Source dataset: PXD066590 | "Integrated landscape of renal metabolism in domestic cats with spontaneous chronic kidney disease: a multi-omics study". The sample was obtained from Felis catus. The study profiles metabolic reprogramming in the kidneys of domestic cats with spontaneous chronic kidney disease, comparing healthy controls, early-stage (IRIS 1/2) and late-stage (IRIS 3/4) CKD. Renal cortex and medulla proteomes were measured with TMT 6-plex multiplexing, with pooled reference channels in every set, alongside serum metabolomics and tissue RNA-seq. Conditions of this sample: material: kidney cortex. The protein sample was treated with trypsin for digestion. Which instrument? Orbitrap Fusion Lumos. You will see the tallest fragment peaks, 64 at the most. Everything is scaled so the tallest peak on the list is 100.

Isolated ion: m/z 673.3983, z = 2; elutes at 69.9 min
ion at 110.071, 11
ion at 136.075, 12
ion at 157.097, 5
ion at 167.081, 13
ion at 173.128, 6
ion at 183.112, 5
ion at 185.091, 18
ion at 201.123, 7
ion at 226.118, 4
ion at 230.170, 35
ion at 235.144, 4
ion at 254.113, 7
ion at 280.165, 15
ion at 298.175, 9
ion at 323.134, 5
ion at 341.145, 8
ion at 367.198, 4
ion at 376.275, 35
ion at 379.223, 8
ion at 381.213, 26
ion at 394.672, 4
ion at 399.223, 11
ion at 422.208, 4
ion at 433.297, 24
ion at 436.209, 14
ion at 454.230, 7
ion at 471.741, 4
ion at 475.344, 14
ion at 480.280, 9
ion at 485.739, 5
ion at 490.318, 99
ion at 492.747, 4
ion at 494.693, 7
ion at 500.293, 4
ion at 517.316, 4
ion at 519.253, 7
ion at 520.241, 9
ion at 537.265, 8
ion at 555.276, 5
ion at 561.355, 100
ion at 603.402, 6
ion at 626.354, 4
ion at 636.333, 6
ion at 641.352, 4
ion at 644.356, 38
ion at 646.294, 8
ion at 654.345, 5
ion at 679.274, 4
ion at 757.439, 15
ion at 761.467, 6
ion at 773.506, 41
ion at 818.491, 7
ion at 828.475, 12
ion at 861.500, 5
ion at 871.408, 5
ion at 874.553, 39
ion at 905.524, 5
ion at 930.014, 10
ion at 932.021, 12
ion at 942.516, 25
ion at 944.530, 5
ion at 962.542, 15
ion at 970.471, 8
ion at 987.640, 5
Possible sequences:
* SSPSLTVLAGGK[TMT6plex] (90%)
* SPSSLTVLAGGK[TMT6plex] (5%)
Two adjacent residues could be the other way round.
Mods: a TMT 6/10/11-plex tag on K12; Intensity explained: 57%; Bonds covered: 7 of 11; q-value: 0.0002; Source protein: Multifunctional fusion protein (ALDH4A1, A0ABI7YPM2); Neutral mass: 1344.782 Da
Peak labels for the first candidate: internal SP-CO = 157.097; internal SP-H2O = 167.081; internal SL-CO = 173.128; internal SL-H2O = 183.112; internal SP = 185.091; internal SL = 201.123; whole tag = 230.170; b3-H2O = 254.113; internal PSL-H2O = 280.165; internal PSL = 298.175; b4-H2O = 341.145; y1 = 376.275; internal PSLT = 399.223; y2 = 433.297; b5-H2O = 454.230; y3 = 490.318; b6-H2O = 555.276; y4 = 561.355; b7-H2O = 654.345; y6 = 773.506; y7 = 874.553; y8 = 987.640